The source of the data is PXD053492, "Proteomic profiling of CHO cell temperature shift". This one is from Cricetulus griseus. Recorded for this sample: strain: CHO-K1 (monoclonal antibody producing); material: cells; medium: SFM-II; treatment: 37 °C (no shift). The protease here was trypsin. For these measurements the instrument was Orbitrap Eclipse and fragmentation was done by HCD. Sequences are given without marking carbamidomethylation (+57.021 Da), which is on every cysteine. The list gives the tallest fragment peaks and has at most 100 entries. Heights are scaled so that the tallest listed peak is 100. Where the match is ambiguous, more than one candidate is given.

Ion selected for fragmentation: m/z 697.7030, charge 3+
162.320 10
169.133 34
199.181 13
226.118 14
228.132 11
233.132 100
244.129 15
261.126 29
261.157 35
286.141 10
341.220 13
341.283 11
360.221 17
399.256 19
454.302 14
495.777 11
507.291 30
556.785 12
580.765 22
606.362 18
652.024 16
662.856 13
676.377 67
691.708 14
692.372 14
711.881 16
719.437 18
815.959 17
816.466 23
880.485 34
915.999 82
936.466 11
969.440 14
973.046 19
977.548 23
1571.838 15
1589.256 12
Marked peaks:
261.16 → y(2)
360.22 → y(3)
507.29 → y(4)
606.36 → y(5)
719.44 → y(6)
815.96 → y(14)++
880.49 → y(15)++
261.13 → b(2)
580.77 → b(10)++
916.00 → b(16)++
244.13 → y(2)-NH3
233.13 → a(2)
676.38 → p-CH4SO+++
691.71 → p-H2O+++
286.14 → internal DAV
816.47 → y(14)++ M+1
Top hit: M[+15.9949]LAEDELRDAVLLVFVNK - 0.90
Mods: oxidation on M1
Precursor mass error: -10.0 ppm